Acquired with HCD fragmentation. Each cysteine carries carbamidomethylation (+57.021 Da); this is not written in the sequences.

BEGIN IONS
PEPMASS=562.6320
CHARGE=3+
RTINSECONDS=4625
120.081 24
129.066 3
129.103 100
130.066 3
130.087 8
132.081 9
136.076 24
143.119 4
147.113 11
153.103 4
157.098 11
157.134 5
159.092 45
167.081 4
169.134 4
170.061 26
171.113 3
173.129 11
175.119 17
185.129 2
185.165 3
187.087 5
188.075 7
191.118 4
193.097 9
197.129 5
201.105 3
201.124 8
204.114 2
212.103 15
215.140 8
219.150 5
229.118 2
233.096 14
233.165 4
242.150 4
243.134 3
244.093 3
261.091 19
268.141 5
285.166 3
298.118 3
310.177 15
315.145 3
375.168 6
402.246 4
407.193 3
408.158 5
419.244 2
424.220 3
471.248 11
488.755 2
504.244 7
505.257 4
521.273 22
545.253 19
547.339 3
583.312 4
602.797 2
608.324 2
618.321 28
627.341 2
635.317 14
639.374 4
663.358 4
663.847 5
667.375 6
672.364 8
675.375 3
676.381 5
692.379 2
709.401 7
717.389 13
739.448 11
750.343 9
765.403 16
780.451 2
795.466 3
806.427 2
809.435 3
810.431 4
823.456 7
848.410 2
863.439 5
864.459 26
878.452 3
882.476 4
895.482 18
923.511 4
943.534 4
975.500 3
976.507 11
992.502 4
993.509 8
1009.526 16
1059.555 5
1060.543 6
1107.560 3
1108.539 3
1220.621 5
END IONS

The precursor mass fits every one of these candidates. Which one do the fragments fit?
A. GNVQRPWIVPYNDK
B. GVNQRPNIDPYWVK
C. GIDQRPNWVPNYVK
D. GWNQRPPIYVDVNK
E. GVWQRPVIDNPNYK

Best fit: E
Matched b and y ions by option: 1 for A, 4 for B, 2 for C, 1 for D and 15 for E.

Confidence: high
Annotation: 147.113 (y1), 310.177 (y2), 424.220 (y3), 521.273 (y4), 635.317 (y5), 750.343 (y6), 863.439 (y7), 1059.555 (y9), 608.324 (y10(2+)), 672.364 (y11(2+)), 765.403 (y12(2+)), 157.098 (b2), 627.341 (b5), 823.456 (b7), 583.312 (b10(2+)), 130.087 (y1-NH3), 407.193 (y3-NH3), 504.244 (y4-NH3), 663.358 (y11-H2O(2+)), 663.847 (y11-NH3(2+)), 806.427 (b7-NH3), 129.103 (a2), 795.466 (a7), 375.168 (internal PNY), 471.248 (internal WQR), 136.076 (immonium Y), 159.092 (immonium W)